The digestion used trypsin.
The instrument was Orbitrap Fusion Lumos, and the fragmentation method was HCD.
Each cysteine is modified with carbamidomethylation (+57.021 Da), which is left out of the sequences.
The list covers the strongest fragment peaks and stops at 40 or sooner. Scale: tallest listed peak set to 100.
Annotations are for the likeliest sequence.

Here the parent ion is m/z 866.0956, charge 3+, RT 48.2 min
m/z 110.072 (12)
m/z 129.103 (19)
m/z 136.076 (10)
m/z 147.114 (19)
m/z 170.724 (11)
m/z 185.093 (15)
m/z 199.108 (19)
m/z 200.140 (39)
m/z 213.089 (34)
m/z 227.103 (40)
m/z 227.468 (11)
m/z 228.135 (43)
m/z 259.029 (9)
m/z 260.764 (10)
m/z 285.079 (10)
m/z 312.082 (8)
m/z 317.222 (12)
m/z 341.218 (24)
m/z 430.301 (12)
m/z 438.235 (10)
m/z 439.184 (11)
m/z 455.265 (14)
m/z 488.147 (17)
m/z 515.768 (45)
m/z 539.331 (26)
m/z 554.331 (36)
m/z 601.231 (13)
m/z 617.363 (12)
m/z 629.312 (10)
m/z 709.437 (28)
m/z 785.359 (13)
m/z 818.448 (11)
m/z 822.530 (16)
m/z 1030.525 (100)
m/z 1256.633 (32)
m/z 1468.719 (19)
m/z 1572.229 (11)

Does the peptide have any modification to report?
Nope.

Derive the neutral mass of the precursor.
Neutral mass: 2595.265 Da; formula: (m/z − 1.00728) × 3.

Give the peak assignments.
147.114	y1 +K
317.222	y3 +AV
430.301	y4 +L
818.448	y7 +CDI
1030.525	y9 +PD
515.768	y9 2+
1256.633	y11 +PE
1468.719	y13 +PD
228.135	b2 +NL
341.218	b3 +I
455.265	b4 +N
554.331	b5 +V
129.103	y1-H2O
438.235	b4-NH3
200.140	a2
185.093	internal SP
199.108	internal PE-CO
213.089	internal PD
227.103	internal PE
439.184	internal PDPE
488.147	internal PDCD
601.231	internal PDCDI

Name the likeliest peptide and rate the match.
NLINVLMNESPDPEPDCDILAVK
Assignment confidence: high, 99%